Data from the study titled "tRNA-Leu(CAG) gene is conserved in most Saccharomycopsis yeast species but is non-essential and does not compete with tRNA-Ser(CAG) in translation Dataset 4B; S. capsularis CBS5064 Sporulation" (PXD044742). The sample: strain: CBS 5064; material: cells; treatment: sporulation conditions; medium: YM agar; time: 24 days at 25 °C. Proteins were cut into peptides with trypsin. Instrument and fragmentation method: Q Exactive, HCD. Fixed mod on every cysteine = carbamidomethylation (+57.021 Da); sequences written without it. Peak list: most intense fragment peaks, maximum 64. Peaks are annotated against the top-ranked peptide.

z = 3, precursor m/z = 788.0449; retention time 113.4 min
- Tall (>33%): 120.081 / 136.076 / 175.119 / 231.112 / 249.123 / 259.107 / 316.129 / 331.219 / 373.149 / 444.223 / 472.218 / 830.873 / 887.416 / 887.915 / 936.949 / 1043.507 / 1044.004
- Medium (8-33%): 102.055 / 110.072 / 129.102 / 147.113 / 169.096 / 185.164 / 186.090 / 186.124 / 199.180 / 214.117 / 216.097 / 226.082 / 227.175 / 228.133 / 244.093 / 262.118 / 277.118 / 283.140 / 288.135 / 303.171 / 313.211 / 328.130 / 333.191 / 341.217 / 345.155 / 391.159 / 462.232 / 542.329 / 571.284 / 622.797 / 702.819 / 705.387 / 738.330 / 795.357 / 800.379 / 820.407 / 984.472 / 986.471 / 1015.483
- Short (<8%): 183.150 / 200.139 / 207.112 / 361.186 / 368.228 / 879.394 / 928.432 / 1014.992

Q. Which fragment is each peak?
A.
* 175.119 = y1
* 331.219 = y2
* 622.797 = y10++
* 702.819 = y11++
* 738.330 = y12++
* 795.357 = y13++
* 830.873 = y14++
* 887.416 = y15++
* 936.949 = y16++
* 986.471 = y17++
* 1014.992 = y18++
* 1043.507 = y19++
* 277.118 = b2
* 391.159 = b4
* 313.211 = y2-H2O
* 800.379 = y6-NH3
* 928.432 = y16-NH3++
* 259.107 = b2-H2O
* 316.129 = b3-H2O
* 373.149 = b4-H2O
* 472.218 = b5-H2O
* 571.284 = b6-H2O
* 102.055 = a1
* 249.123 = a2
* 214.117 = GGV internal
* 262.118 = FGG internal
* 361.186 = FGGV internal
* 120.081 = immonium F
* 887.915 = y15++ 13C
* 1044.004 = y19++ 13C

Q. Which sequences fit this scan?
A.
#1 EFGGVVLANACGPCIGQWDRR	99%

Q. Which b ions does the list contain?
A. b2 and b4.

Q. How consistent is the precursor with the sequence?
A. Error in ppm: +0.9 (calculated m/z 788.0442).

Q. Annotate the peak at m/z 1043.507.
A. Assignment for m/z 1043.507: y19++, i.e. the last 19 residues (GGVVLANACGPCIGQWDRR), charge 2+.